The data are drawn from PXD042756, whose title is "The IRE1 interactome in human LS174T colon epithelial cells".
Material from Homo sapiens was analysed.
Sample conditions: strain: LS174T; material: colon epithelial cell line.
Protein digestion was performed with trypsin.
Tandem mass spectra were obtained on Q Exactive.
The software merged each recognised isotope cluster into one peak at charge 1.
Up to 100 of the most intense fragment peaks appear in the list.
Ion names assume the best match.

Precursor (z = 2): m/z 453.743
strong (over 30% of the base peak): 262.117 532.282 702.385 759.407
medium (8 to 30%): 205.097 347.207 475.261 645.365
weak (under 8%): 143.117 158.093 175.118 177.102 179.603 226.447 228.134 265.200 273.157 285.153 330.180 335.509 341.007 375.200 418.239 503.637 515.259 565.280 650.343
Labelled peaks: y6 = 532.282, y9 = 759.407, b3 = 262.117, y8 = 702.385, b2 = 205.097, y5 = 475.261, a4 = 347.207, y7 = 645.365, a2 = 177.102, y1 = 175.118, y6-NH3 = 515.259, y4 = 418.239, b4 = 375.200, internal-GGLG = 285.153, internal-GGL = 228.134, y1-NH3 = 158.093
Possible sequences: {"FGGLGGGSVR": "99%"}
Chemical formula: C39H63N13O12
Calculated mass: 905.4719 Da
Backbone bonds with an ion: 7 of 9
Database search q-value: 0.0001
Protein match: Keratin, type I cytoskeletal 19 (KRT19, P08727)
Position in protein: 15-24
Organism: Homo sapiens
Neutral mass: 905.471 Da
Order not fixed by the main ion series: G7-V9